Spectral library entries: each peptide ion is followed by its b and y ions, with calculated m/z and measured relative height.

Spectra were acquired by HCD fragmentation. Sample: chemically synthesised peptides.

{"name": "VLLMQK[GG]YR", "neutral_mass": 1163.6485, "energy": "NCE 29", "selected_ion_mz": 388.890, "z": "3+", "mz": [175.12, 213.16, 326.24, 338.18, 354.69, 420.21, 580.32, 708.38, 839.42, 952.50], "intensity": [190, 330, 70, 380, 30, 130, 509, 999, 719, 90], "annotation": ["y1", "b2", "b3", "y2", "y4^2+", "y5^2+", "y3", "y4", "y5", "y6"]}

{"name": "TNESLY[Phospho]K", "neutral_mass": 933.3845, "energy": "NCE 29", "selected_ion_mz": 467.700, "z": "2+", "mz": [147.11, 216.10, 345.14, 390.14, 503.23, 590.26, 719.30, 833.34], "intensity": [430, 729, 60, 819, 899, 999, 739, 220], "annotation": ["y1", "b2", "b3", "y2", "y3", "y4", "y5", "y6"]}

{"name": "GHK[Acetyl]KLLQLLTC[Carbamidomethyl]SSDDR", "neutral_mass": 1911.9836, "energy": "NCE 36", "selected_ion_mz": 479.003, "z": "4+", "mz": [175.12, 195.09, 246.61, 290.15, 303.69, 360.23, 370.14, 392.25, 405.17, 424.26, 480.80, 492.20, 493.29, 537.35, 579.24, 587.87, 606.37, 719.46, 739.27, 840.32, 847.51, 960.60], "intensity": [500, 180, 20, 999, 50, 100, 50, 50, 350, 270, 400, 460, 80, 100, 659, 10, 140, 150, 180, 90, 100, 70], "annotation": ["y1", "b2", "y4^2+", "y2", "b5^2+", "b6^2+", "y6^2+", "b10^3+", "y3", "b7^2+", "b8^2+", "y4", "b4", "b9^2+", "y5", "b10^2+", "b5", "b6", "y6", "y7", "b7", "b8"]}

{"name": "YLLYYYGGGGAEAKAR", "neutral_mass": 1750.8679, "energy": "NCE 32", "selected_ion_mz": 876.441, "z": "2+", "mz": [175.12, 246.16, 277.15, 374.25, 390.24, 437.23, 445.29, 518.76, 553.30, 574.33, 600.29, 645.37, 681.83, 702.39, 738.37, 759.41, 816.43, 873.45, 1036.52, 1199.58, 1362.64, 1475.73], "intensity": [50, 60, 999, 50, 390, 60, 110, 150, 90, 60, 150, 60, 70, 50, 60, 60, 200, 909, 989, 799, 529, 170], "annotation": ["y1", "y2", "b2", "y3", "b3", "y10^2+", "y4", "y11^2+", "b4", "y5", "y12^2+", "y6", "y13^2+", "y7", "y14^2+", "y8", "y9", "y10", "y11", "y12", "y13", "y14"]}

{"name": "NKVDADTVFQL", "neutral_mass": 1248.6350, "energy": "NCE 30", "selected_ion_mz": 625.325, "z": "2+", "mz": [132.10, 260.16, 342.21, 372.68, 407.23, 422.21, 457.24, 495.75, 528.28, 568.30, 607.34, 643.30, 744.35, 843.42, 990.49, 1118.55], "intensity": [80, 270, 110, 60, 180, 50, 90, 30, 90, 30, 40, 130, 360, 999, 320, 60], "annotation": ["y1", "y2", "b3", "b7^2+", "y3", "b8^2+", "b4", "b9^2+", "b5", "y10^2+", "y5", "b6", "b7", "b8", "b9", "b10"]}

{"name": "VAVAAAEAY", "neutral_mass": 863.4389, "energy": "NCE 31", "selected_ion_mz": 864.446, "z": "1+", "mz": [171.11, 182.08, 253.12, 270.18, 341.22, 382.16, 412.26, 453.20, 483.29, 524.24, 595.27, 612.34, 683.37], "intensity": [729, 230, 260, 969, 939, 60, 999, 40, 629, 30, 20, 390, 60], "annotation": ["b2", "y1", "y2", "b3", "b4", "y3", "b5", "y4", "b6", "y5", "y6", "b7", "b8"]}

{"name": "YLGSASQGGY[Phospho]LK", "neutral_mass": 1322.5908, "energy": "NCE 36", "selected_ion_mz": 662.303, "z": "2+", "mz": [147.11, 260.20, 277.15, 334.18, 416.68, 421.21, 503.23, 560.25, 580.77, 617.27, 832.36, 903.40, 990.43, 1047.45, 1160.53], "intensity": [160, 110, 420, 130, 10, 10, 150, 250, 10, 949, 579, 290, 160, 999, 90], "annotation": ["y1", "y2", "b2", "b3", "y7^2+", "b4", "y3", "y4", "y11^2+", "y5", "y7", "y8", "y9", "y10", "y11"]}